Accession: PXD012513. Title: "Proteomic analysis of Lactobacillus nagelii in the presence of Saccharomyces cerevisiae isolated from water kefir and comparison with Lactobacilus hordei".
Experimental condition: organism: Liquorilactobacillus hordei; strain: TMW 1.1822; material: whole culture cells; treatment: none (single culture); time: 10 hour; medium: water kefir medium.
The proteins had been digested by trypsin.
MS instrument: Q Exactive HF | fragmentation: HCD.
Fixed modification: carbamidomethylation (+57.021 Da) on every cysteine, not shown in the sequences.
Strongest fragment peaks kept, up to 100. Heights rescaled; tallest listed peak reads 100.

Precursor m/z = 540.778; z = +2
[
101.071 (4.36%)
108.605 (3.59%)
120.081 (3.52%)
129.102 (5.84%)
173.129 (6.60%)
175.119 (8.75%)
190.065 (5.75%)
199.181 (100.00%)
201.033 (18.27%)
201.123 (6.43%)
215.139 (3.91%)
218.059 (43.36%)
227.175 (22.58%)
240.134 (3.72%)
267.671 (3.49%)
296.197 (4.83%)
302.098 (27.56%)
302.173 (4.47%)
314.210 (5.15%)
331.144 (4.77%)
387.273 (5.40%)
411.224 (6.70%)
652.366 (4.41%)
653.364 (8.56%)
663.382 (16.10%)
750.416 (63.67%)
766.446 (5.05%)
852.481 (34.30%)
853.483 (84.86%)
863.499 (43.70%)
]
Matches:
1. GCLSFEIVR | 0.99
Mods: only the fixed ones | Chemical formula: C47H77N13O14S | Explained intensity: 35% | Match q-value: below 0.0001 | Protein match: N(4)-(Beta-N-acetylglucosaminyl)-L-asparaginase (BSQ49_09660, A0A3Q8CTC5) | Position in protein: 209-217 | Protein's organism: Liquorilactobacillus hordei | Order taken from the database: G1-C2, F5-E6, I7-V8
Assignments: y1 = 175.119; y3 = 387.273; y5 = 663.382; y6 = 750.416; y7 = 863.499; b2 = 218.059; b3 = 331.144; a2 = 190.065; imm. F = 120.081